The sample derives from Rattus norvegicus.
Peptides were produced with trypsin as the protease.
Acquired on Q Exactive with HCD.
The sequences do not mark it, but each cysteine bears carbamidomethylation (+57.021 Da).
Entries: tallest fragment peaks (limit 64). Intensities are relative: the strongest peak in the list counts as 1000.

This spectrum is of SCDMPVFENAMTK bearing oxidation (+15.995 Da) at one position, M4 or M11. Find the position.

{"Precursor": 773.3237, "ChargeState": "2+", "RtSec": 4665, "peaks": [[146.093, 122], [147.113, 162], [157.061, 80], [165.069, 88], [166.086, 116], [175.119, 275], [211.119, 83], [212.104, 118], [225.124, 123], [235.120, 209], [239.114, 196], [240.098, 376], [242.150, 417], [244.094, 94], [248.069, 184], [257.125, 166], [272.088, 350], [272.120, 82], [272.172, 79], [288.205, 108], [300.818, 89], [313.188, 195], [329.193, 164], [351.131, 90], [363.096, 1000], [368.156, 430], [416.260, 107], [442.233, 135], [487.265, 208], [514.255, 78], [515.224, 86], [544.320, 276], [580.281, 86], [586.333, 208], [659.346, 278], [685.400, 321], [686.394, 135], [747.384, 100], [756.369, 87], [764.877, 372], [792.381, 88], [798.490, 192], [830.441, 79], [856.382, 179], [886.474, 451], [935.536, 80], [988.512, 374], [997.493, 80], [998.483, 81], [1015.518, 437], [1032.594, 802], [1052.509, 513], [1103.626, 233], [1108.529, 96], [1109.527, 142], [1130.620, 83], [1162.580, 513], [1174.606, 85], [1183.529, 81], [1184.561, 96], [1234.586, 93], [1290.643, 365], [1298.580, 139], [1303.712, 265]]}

The modification is placed on M11, which gives SCDMPVFENAM[Oxidation]TK. y5 at 580.281, y7 at 856.382 and y9 at 1052.509 will fit M11 but will not fit M4.

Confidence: near certain, 99%
What each peak is: 147.113 is y1 | 248.069 is b2 | 363.096 is b3 | 580.281 is y5 | 856.382 is y7 | 988.512 is y9-CH4SO | 1052.509 is y9 | 1183.529 is y10 | 1298.580 is y11
Another precursor seems to contribute: LQAEAPHIVVGTPGR (2+), giving 175.119 is y1 | 242.150 is b2 | 313.188 is b3 | 329.193 is y3 | 442.233 is b4 | 487.265 is y5 | 586.333 is y6 | 685.400 is y7 | 935.536 is y9 | 1032.594 is y10 | 1103.626 is y11 | 1303.712 is y13